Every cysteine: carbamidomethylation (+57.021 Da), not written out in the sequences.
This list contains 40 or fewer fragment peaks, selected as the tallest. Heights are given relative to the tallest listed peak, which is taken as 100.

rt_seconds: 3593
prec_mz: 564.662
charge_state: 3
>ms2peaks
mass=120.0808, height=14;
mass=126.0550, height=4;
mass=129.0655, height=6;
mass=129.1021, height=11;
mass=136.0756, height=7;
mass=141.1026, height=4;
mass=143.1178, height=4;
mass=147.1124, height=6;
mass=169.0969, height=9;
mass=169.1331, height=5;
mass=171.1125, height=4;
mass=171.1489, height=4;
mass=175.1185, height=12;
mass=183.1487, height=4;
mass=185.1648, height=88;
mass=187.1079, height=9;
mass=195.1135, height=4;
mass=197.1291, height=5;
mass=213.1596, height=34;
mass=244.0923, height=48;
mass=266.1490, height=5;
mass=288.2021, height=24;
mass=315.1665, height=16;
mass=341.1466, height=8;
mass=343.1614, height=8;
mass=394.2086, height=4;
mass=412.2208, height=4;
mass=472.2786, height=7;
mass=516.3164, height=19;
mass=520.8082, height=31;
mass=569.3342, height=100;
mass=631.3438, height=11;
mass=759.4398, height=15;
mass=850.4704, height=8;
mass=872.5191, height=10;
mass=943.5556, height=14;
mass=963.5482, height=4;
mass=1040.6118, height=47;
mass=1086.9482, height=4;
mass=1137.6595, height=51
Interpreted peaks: int. AG 129.0655, int. PA-CO 141.1026, int. VA-CO 143.1178, int. PA 169.0969, int. VP-CO 169.1331, int. VA 171.1125, y1 175.1185, a2 185.1648, int. PP 195.1135, int. VP 197.1291, b2 213.1596, int. AGD 244.0923, int. PPA 266.1490, y2 288.2021, int. VAGD 343.1614, y8(2+) 472.2786, y4 516.3164, y9(2+) 520.8082, y10(2+) 569.3342, y5 631.3438, y6 759.4398, y7 872.5191, y8 943.5556, y9 1040.6118, y10 1137.6595
Proposed peptide: IVAGDVPPALKDVELR
Reliability: 99%
Next best: none found
Modifications: none
Formula: C76H130N20O23
Monoisotopic mass: 1690.9618 Da
Share of listed intensity explained: 84%
Backbone bonds with an ion: 10 of 15

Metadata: Enzymatic digestion was performed using trypsin. Fragmentation was carried out by HCD, with Q Exactive as the instrument.